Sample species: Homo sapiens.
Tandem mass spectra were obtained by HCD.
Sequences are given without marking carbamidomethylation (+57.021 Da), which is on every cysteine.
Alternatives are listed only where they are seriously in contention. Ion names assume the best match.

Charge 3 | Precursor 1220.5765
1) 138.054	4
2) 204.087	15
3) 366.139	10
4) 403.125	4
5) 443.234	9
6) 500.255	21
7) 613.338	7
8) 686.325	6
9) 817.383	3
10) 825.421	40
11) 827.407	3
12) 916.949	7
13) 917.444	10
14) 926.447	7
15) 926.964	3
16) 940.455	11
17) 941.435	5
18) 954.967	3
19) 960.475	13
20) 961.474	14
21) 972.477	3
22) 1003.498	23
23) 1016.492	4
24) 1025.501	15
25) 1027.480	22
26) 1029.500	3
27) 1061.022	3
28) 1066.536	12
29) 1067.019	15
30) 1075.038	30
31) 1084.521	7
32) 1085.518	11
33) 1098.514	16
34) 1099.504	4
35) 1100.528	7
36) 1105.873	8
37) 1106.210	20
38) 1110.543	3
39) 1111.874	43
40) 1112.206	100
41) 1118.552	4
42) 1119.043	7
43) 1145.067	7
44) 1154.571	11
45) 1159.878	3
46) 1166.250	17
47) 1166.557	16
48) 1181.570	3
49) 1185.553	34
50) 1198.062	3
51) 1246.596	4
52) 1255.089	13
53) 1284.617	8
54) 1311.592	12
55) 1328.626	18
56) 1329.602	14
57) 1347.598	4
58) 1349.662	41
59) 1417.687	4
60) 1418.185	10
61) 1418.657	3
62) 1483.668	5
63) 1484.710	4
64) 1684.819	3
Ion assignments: 443.234 y4, 500.255 y5, 613.338 y6, 825.421 y8, 940.455 y9, 954.967 y20²⁺, 1003.498 y21²⁺, 1027.480 y10, 1098.514 y11, 1111.874 y33³⁺, 1112.206 y33³⁺ M+1, 1185.553 y12, 1284.617 y13, 1418.185 b27²⁺
Sequence: [+42.0106]-FHQASYVVHVSENNPPGASIAQVSASDPDLGPNGR (confidence 90%)
Monoisotopic mass: 3658.7401 Da | Precursor mass error: -8.8 ppm | Share of listed intensity explained: 44% | Bond coverage: 12 of 34 | Protein: Protocadherin gamma-B1 (PCDHGB1, Q9Y5G3) | Location: 448-482 | Order not fixed by the main ion series: F1-H2, Q3-N14, P16-Q22, P28-D29, P32-R35